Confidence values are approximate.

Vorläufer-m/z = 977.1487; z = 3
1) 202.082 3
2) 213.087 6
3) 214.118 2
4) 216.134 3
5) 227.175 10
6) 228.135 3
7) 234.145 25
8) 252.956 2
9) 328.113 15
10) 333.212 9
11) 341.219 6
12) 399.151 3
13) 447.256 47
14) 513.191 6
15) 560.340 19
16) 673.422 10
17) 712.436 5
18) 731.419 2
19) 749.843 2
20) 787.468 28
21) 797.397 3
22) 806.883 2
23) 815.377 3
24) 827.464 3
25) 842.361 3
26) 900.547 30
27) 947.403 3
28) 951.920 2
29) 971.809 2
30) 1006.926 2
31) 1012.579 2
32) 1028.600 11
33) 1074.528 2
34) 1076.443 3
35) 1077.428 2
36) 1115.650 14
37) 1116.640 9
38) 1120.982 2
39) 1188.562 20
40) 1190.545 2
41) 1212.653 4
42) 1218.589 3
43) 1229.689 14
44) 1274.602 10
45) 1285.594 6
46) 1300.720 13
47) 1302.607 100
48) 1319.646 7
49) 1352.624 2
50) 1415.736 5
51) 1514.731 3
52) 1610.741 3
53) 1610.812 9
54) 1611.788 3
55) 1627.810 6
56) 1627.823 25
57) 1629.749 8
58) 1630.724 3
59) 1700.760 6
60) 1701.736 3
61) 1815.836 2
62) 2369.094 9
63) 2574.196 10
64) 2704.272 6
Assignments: int. SN 202.082; int. PD 213.087; int. NV 214.118; y(2)-H2O 216.134; b(2) 227.175; int. LN 228.135; y(2) 234.145; int. PDD 328.113; y(3) 333.212; int. LNL 341.219; int. PDDA 399.151; y(4) 447.256; int. PDDAN 513.191; y(5) 560.340; y(6) 673.422; b(6) 712.436; y(7) 787.468; b(14)^2 815.377; b(7) 827.464; b(15)-NH3^2 842.361; y(8) 900.547; b(18)-NH3^2 1006.926; y(9) 1028.600; b(9) 1074.528; y(10) 1115.650; b(10) 1188.562; y(11)-NH3 1212.653; y(11) 1229.689; b(11)-NH3 1285.594; y(12) 1300.720; b(11) 1302.607; y(13) 1415.736; y(15)-NH3 1610.812; y(15) 1627.823; b(15) 1700.760; y(23) 2574.196
Potential peptides: {"LLESLRDC[Carbamidomethyl]SNNPDDANSQLNLINVSK": 0.99}
Elemental formula: C120H201N37O46S; Calculated mass: 2928.4247 Da; Share of listed intensity explained: 82%; Bond coverage: 19 of 25; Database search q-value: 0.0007; Protein match: Talin (NEMVEDRAFT_v1g159935, A7RL15); Position in protein: 982-1007; Protein's organism: Nematostella vectensis; Precursor neutral mass: 2928.424 Da

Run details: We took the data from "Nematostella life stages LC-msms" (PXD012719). Taxonomy: Nematostella vectensis. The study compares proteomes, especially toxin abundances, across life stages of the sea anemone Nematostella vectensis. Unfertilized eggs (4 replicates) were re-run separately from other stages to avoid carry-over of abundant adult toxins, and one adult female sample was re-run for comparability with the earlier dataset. The proteins underwent trypsin digestion. What were the spectra measured on? Q Exactive. Processing: isotope clusters collapsed and converted to charge 1; other peaks left as measured.